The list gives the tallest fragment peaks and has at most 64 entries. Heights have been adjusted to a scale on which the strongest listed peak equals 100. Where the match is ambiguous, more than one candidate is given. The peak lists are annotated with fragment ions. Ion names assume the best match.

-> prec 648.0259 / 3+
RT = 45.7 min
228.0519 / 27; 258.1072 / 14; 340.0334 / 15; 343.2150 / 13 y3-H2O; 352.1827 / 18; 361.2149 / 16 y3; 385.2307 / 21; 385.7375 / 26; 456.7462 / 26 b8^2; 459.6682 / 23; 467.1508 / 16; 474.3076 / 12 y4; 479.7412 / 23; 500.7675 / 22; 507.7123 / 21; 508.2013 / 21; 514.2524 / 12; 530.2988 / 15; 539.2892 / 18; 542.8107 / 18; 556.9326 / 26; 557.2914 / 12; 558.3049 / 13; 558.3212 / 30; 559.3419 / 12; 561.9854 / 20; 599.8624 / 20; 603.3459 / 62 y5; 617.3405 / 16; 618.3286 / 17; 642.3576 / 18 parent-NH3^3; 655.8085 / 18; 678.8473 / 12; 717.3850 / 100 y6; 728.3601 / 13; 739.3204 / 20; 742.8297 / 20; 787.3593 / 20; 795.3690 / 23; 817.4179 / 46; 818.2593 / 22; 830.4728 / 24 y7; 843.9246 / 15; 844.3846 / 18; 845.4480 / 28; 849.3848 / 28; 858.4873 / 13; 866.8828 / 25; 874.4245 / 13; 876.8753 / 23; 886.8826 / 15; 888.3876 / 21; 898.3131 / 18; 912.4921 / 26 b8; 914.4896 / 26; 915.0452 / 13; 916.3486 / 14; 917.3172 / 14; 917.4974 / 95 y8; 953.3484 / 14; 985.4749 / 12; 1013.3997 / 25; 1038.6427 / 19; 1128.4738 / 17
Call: MPLKDVIDLSINEIVSR
Confidence: 90%
Monoisotopic mass: 1941.0605 Da | Error: -2.4 ppm | Protein match: Protein-export membrane protein SecF (secF, A0A0H3C9F6) | Species: Caulobacter vibrioides | Measured neutral mass: 1941.056 Da | Stretches of unproven order: M1-D8, V15-R17

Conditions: Source species: Caulobacter vibrioides NA1000. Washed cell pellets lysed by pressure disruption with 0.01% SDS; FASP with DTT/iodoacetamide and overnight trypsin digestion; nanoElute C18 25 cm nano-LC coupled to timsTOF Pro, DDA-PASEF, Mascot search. Proteins were cut into peptides with trypsin. MS instrument: timsTOF Pro.